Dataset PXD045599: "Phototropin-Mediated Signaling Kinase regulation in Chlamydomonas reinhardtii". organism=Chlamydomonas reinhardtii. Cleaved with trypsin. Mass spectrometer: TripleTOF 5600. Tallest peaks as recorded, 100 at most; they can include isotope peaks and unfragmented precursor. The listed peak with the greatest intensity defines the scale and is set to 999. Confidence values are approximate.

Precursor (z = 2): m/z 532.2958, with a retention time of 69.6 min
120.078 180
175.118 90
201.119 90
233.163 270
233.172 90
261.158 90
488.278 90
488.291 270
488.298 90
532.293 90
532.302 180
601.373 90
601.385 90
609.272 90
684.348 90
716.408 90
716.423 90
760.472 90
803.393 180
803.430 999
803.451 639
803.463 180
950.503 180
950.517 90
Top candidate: LFSDIIAER - high
PTMs: none | Chemical formula: C48H78N12O15 | Theoretical neutral mass: 1062.5710 Da | Precursor error: +5.7 ppm | Backbone bonds with an ion: 6 of 8 | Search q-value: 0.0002 | Source protein: Complex III subunit 9 (CHLRE_11g468950v5, A8JC51) | Position in protein: 51-59 | Organism: Chlamydomonas reinhardtii | Neutral mass: 1062.577 Da | Order not fixed by the main ion series: I6-E8
Peak annotations:
immonium F 120.078
y1 175.118
a2 233.163
b2 261.158
y4 488.278
precursor²⁺ 532.293
y5 601.373
y6 716.408
y7 803.430
y8 950.503